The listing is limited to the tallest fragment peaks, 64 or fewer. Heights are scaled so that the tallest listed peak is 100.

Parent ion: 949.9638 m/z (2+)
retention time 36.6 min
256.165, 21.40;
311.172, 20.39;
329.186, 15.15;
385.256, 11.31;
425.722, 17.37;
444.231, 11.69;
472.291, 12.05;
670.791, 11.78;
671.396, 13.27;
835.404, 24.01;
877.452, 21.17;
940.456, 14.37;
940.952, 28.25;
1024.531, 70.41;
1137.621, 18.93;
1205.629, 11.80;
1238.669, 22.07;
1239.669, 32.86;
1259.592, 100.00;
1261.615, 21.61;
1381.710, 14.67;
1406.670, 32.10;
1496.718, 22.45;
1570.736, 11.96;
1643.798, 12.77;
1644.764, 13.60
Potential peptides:
#1 LAAFDDEIFQNEALFR: 90%
PTMs: none; Elemental formula: C87H127N21O27; Matched intensity: 35%; Bonds covered: 6 of 15; Source protein: Peptidyl-dipeptidase Dcp (dcp, Q1DA16); Taxon: Myxococcus xanthus; Neutral mass: 1897.913 Da; Residues whose order the peaks leave open: L1-A3, D6-E7, Q10-R16
Ion assignments: 256.17 b_3+, 877.45 y_7+, 940.95 precursor-H2O++, 1024.53 y_8+, 1137.62 y_9+, 1381.71 y_11+, 1496.72 y_12+, 1643.80 y_13+

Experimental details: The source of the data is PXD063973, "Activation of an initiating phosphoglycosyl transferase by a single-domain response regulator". Taxon: Myxococcus xanthus DK 1622. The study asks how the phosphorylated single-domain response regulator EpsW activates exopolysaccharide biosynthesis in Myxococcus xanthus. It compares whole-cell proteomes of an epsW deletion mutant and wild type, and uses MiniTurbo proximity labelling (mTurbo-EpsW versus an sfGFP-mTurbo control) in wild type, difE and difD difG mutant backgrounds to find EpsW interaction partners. Recorded for this sample: strain: DK1622 background; material: cells. Enzyme: trypsin. Fragmentation was carried out by HCD, with Orbitrap Exploris 480 as the instrument.